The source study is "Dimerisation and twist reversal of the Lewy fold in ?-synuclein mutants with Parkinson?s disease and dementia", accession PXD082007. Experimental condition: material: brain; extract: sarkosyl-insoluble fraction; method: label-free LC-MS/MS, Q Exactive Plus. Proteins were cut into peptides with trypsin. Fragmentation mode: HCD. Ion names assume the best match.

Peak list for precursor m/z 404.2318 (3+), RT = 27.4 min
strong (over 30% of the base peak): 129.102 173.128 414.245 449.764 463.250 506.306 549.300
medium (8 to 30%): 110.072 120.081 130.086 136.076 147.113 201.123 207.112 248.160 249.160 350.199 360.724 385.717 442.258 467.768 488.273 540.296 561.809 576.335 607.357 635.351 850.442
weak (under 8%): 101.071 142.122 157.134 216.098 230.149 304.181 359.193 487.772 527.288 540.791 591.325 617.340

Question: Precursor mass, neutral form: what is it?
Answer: Applying (m/z − 1.00728) × 3 yields 1209.674 Da.

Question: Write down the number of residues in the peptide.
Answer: Length: 10 residues.

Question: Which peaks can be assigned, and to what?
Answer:
147.11 y1
248.16 y2
463.25 y4
576.34 y5
467.77 y8++
549.30 y9++
635.35 b5
129.10 y1-H2O
130.09 y1-NH3
230.15 y2-H2O
359.19 y3-NH3
540.30 y9-H2O++
540.79 y9-NH3++
617.34 b5-H2O
249.16 a2
607.36 a5
101.07 imm(Q)
136.08 imm(Y)

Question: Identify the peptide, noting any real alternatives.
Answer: LYRTTLSQTK - firm

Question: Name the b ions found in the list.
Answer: b5.

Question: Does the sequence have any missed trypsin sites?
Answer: n = 1; after R3.

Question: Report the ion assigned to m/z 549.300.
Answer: Peak at m/z 549.300, assigned y9++: the last 9 residues (YRTTLSQTK), charge 2+.